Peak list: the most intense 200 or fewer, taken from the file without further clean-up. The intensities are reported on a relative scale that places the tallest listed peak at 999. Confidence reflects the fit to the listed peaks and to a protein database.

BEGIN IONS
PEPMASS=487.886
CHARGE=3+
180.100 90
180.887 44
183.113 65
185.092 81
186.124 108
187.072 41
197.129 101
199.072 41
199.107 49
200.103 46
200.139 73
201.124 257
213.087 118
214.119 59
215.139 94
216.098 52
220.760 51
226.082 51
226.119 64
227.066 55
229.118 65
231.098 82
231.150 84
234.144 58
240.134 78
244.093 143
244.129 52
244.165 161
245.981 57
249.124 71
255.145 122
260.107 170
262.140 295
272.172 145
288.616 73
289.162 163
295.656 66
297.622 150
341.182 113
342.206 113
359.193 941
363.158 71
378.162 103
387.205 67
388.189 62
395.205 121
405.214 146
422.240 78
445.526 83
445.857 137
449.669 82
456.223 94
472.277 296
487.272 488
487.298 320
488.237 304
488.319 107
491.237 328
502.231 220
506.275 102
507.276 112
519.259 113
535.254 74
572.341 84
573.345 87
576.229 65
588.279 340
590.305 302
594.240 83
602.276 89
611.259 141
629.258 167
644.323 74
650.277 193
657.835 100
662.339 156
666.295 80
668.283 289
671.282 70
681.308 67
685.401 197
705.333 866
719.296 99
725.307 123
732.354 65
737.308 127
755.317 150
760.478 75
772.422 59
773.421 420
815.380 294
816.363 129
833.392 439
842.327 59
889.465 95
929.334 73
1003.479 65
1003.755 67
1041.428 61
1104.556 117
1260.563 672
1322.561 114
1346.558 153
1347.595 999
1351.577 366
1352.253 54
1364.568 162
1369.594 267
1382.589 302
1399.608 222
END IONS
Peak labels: 262.140: y2 +DK, 359.193: y3 +P, 180.100: y3(2+), 472.277: y4 +L, 611.259: y5 +D(+23.96), 668.283: y6 +G, 755.317: y7 +S, 378.162: y7(2+), 405.214: b3 +KFE, 519.259: b4 +N, 244.129: y2-H2O, 341.182: y3-H2O, 594.240: y5-NH3, 297.622: y5-NH3(2+), 650.277: y6-H2O, 737.308: y7-H2O, 387.205: b3-H2O, 388.189: b3-NH3, 502.231: b4-NH3, 588.279: b5-H2O
Sequence: KFENSTSGDLPDK with an aluminium ion in place of three protons (+23.958 Da); the site is not settled
How sure: 0.90
Not ruled out: none close
From protein: Coatomer subunit gamma (SEC21, P32074) | Species: Saccharomyces cerevisiae | Measured neutral mass: 1460.636 Da

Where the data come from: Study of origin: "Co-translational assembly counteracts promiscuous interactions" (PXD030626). The specimen is from Saccharomyces cerevisiae. The sample: material: affinity pull-down eluate. Proteolytic enzyme: trypsin. The measurements were made on Orbitrap Fusion Lumos. The software merged each recognised isotope cluster into one peak at charge 1.